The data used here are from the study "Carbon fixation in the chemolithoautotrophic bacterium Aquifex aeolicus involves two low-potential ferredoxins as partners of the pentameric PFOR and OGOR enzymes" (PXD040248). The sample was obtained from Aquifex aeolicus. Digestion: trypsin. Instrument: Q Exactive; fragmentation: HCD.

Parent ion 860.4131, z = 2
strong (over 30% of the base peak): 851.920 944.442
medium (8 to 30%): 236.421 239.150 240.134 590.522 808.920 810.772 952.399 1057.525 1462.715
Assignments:
239.150  b2-H2O
240.134  b2-NH3
944.442  y8
1057.525  y9
Suggested sequence: QKENYIPSESSYFK, 60%
Observed mass: 1718.812 Da